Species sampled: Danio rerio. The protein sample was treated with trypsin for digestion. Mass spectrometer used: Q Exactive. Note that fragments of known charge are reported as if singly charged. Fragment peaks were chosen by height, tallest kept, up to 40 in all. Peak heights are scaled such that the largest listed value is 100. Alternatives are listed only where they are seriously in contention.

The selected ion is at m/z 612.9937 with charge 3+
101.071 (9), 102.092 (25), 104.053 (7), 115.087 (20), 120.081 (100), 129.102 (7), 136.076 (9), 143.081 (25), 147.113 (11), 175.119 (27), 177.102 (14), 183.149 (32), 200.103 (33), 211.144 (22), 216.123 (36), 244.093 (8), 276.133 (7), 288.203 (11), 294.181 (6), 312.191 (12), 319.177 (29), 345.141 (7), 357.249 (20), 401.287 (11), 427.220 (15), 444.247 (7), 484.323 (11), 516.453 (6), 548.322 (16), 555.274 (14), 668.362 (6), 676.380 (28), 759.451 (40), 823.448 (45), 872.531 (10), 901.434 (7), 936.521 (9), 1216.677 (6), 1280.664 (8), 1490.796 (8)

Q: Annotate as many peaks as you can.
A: [(101.071, "Q immonium"), (104.053, "M immonium"), (115.087, "a2"), (120.081, "F immonium"), (143.081, "b2"), (175.119, "y1"), (183.149, "int. PL-CO"), (200.103, "b3"), (211.144, "int. PL"), (244.093, "int. DQ"), (276.133, "int. FQ"), (288.203, "y2"), (294.181, "int. PLT-H2O"), (312.191, "int. PLT"), (345.141, "int. TDQ"), (401.287, "y3"), (427.220, "int. PLTD"), (484.323, "y4-CH4SO"), (548.322, "y4"), (555.274, "int. PLTDQ"), (668.362, "int. PLTDQL"), (676.380, "y5"), (759.451, "y6-CH4SO"), (823.448, "y6"), (872.531, "y7-CH4SO"), (901.434, "b9"), (1280.664, "y10"), (1490.796, "y12")]

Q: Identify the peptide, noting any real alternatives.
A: AAGFPLTDQLFQM[Oxidation]IIR
Reliability: 0.99

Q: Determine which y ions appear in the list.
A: y1, y2, y3, y4, y5, y6, y10 and y12.

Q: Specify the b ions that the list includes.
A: b2, b3 and b9.

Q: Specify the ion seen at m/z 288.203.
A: The ion observed at m/z 288.203 is y2. It represents the last 2 residues (IR), charge 1+.